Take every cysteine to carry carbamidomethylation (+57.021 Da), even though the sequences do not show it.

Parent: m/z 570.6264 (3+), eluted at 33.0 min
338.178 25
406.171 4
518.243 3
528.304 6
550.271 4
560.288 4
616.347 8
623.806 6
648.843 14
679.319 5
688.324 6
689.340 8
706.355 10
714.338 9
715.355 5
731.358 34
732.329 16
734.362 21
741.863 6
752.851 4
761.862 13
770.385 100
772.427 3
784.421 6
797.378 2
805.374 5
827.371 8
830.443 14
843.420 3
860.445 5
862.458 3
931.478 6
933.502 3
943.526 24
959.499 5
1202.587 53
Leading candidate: AVGADSLLRPYNDYR (confidence 0.90)
Mods: none
Molecular formula: C75H116N22O24
Monoisotopic mass: 1708.8533 Da
Backbone bonds with an ion: 6 of 14
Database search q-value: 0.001
Residues whose order the peaks leave open: A1-V2, S6-R9, P10-D13, Y14-R15
Assigned peaks:
338.178 25 y2
406.171 4 unassigned
518.243 3 unassigned
528.304 6 unassigned
550.271 4 unassigned
560.288 4 unassigned
616.347 8 unassigned
623.806 6 unassigned
648.843 14 y10++
679.319 5 unassigned
688.324 6 unassigned
689.340 8 unassigned
706.355 10 y11++
714.338 9 unassigned
715.355 5 unassigned
731.358 34 unassigned
732.329 16 unassigned
734.362 21 unassigned
741.863 6 y12++
752.851 4 unassigned
761.862 13 y13-NH3++
770.385 100 y13++
772.427 3 unassigned
784.421 6 unassigned
797.378 2 unassigned
805.374 5 unassigned
827.371 8 y6
830.443 14 unassigned
843.420 3 unassigned
860.445 5 unassigned
862.458 3 unassigned
931.478 6 unassigned
933.502 3 unassigned
943.526 24 unassigned
959.499 5 unassigned
1202.587 53 unassigned

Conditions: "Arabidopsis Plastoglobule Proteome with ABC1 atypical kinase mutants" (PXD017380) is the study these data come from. Material from Arabidopsis thaliana was analysed. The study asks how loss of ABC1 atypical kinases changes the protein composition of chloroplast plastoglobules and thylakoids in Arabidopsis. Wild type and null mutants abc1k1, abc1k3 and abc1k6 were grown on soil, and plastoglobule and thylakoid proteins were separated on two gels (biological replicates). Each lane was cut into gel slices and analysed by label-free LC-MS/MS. Recorded for this sample: strain: Col-0; time: 2.5 weeks growth; medium: soil, 16 hour photoperiod. Peptides were produced with trypsin as the protease. Instrument used: Q Exactive.